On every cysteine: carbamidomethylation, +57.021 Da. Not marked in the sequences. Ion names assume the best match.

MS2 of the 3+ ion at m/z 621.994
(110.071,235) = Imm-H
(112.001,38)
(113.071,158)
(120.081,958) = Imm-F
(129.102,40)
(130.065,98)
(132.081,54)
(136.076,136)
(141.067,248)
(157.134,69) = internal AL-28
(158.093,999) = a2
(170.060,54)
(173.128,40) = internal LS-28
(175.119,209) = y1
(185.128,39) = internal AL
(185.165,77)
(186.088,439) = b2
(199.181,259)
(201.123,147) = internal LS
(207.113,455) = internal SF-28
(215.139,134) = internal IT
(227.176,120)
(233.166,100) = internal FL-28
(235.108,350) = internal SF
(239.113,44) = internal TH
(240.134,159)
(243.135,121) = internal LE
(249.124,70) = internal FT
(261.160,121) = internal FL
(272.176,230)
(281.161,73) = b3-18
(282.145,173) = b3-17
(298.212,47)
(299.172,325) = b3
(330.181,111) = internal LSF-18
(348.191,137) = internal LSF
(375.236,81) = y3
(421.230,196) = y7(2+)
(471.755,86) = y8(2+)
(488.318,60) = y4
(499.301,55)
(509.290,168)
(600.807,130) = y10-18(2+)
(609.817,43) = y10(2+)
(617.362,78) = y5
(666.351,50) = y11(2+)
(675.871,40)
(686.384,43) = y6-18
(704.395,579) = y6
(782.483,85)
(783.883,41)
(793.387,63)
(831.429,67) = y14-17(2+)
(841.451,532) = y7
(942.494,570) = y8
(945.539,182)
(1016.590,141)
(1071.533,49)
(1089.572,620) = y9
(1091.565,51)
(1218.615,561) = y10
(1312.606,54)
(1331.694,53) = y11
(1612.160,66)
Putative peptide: NALSFLEFTHSEITVR
Confidence in the match: firm
Mods: none
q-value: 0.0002
Order not shown by the fragments: N1-A2, S4-F5, T14-V15

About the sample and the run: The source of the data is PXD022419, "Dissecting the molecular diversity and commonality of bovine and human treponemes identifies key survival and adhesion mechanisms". The sample: organism: Treponema pedis; material: cell pellet. The digesting enzyme was trypsin. MS used: Q Exactive.